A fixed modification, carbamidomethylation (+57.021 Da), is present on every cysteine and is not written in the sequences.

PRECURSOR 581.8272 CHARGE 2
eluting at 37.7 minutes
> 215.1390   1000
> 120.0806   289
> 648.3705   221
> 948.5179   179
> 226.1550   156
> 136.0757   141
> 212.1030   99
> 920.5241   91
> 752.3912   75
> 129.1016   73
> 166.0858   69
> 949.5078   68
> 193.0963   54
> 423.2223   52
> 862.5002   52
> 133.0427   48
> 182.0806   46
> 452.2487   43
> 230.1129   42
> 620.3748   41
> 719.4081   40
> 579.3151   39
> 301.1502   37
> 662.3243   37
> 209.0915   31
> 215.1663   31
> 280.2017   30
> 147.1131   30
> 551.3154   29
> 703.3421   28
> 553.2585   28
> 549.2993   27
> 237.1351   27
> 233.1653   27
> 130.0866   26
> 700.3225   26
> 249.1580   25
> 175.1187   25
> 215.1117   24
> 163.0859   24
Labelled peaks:
215.1390	y2
862.5002	y8
230.1129	b3
301.1502	b4
752.3912	b8
948.5179	b10
212.1030	b3-H2O
920.5241	a10
226.1550	PK internal
423.2223	PEPV internal
452.2487	PKPE internal
549.2993	PKPEP internal
648.3705	PKPEPV internal
Suggested sequence: ASAAPKPEPVPV 0.70; else none of these 0.30
Precursor neutral mass: 1161.640 Da

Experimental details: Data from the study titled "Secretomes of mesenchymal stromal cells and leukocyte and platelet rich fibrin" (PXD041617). This sample is of Homo sapiens origin. Conditions of this sample: material: L-PRF conditioned medium; extract: conditioned medium, 3 kDa ultrafiltration. The protease here was trypsin. Instrument used: LTQ Orbitrap Elite. Fragmentation used: HCD.